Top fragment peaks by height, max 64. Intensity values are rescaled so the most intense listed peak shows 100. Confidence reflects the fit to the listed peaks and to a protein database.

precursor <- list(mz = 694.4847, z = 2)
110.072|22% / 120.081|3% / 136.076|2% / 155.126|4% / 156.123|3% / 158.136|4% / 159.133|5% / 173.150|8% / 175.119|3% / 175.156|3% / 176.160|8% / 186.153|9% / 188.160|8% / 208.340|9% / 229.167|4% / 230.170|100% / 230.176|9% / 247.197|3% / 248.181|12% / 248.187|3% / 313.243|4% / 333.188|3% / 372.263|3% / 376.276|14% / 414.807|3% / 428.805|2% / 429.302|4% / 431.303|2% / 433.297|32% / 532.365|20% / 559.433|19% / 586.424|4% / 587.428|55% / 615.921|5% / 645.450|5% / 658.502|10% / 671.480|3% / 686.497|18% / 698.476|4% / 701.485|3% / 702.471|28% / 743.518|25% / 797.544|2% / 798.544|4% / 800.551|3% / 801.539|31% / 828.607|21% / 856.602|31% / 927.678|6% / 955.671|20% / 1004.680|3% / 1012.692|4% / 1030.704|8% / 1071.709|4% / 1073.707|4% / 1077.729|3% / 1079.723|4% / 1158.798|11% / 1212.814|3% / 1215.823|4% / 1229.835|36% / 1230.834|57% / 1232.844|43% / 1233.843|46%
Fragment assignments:
376.276 → y1 +K[+229.1629]
433.297 → y2 +G
532.365 → y3 +V
645.450 → y4 +I
702.471 → y5 +G
801.539 → y6 +V
587.428 → b1 +[+229.1629]-K[+229.1629]
686.497 → b2 +V
743.518 → b3 +G
856.602 → b4 +I
428.805 → b4(2+)
955.671 → b5 +V
1012.692 → b6 +G
559.433 → a1
658.502 → a2
828.607 → a4
927.678 → a5
230.170 → whole tag
Match: [+229.1629]-K[+229.1629]VGIVGK[+229.1629] [0.99]
Mods: a TMT 6/10/11-plex tag on the N-terminus, a TMT 6/10/11-plex tag on K1 and a TMT 6/10/11-plex tag on K7
Precursor mass error: +1.3 ppm
Matched intensity: 53%
From protein: Large ribosomal subunit protein eL43 (RPL37A, P61513)
Protein positions: 7-13
Taxon: Homo sapiens
Measured neutral mass: 1386.955 Da

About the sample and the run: Sample species: Homo sapiens. Sample details: run type: fraction series; material: cells; fraction: 8. Proteolysis was carried out with trypsin. Instrument used: Q Exactive HF. Fragmentation used: HCD.